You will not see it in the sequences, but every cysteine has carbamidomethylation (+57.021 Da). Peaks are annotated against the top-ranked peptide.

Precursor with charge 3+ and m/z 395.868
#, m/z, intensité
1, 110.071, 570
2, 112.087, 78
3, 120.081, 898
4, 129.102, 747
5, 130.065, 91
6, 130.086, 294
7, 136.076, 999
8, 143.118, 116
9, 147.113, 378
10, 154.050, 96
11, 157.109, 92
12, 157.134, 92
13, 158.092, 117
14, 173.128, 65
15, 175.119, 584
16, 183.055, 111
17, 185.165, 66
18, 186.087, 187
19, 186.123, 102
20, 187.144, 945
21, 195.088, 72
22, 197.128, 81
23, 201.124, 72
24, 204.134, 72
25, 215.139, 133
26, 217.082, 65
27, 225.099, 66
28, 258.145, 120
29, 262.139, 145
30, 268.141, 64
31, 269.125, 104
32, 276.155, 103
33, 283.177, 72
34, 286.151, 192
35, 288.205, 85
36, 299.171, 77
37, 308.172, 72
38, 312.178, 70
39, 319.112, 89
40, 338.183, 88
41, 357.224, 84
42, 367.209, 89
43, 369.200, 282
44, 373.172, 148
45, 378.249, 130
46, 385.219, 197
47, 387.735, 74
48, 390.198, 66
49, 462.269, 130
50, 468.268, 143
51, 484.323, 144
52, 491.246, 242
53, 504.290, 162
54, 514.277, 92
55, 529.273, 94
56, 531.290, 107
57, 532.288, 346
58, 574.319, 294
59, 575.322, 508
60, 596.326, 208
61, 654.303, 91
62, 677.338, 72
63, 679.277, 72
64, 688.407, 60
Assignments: 147.113 [y1 +K]; 262.139 [y2 +D]; 390.198 [y3 +Q]; 491.246 [y4 +T]; 654.303 [y5 +Y]; 286.151 [b2 +ER]; 385.219 [b3 +V]; 532.288 [b4 +F]; 129.102 [y1-H2O]; 130.086 [y1-NH3]; 373.172 [y3-NH3]; 268.141 [b2-H2O]; 269.125 [b2-NH3]; 367.209 [b3-H2O]; 514.277 [b4-H2O]; 677.338 [b5-H2O]; 357.224 [a3]; 504.290 [a4]; 112.087 [immonium R-NH3]; 120.081 [immonium F]; 136.076 [immonium Y]
Sequences that fit: {"ERVFYTQDK": "high"}
Modifications: none; Elemental formula: C53H80N14O17; Theoretical neutral mass: 1184.5826 Da; Cleavages seen: 7 of 8; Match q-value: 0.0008; Neutral mass: 1184.582 Da; Order not fixed by the main ion series: E1-R2

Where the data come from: Peptides were produced with trypsin as the protease. Acquisition: HCD on Orbitrap Exploris 480.